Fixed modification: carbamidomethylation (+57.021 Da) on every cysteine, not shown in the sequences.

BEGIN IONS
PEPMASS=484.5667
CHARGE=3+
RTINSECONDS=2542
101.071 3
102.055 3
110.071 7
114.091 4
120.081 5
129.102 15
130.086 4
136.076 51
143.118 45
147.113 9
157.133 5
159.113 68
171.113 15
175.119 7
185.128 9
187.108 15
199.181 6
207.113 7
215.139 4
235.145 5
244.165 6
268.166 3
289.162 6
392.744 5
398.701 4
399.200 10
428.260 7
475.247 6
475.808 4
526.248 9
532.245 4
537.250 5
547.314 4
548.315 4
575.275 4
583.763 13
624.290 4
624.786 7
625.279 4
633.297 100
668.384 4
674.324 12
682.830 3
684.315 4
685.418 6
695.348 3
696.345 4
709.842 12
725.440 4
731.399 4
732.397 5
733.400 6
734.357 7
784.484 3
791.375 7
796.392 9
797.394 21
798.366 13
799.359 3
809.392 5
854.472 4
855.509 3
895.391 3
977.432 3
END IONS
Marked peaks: 175.119 y1, 289.162 y2, 532.245 y4, 895.391 y7, 526.248 y8²⁺, 583.763 y9²⁺, 633.297 y10²⁺, 682.830 y11²⁺, 187.108 b2, 624.290 y10-H2O²⁺, 624.786 y10-NH3²⁺, 674.324 y11-NH3²⁺, 268.166 b3-H2O, 159.113 a2, 102.055 immonium E, 120.081 immonium F
Interpretation: SVVDRFSENENR
Confidence: 99%
Modified residues: none
Molecular formula: C59H94N20O23
Calculated monoisotopic mass: 1450.6801 Da
Precursor error: -1.2 ppm
Matched intensity: 41%
Bond coverage: 8 of 11
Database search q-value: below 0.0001
Stretches of unproven order: F6-E8, N9-E10

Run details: The sample was digested using trypsin. Instrument used: Orbitrap Exploris 480. Fragmentation used: HCD.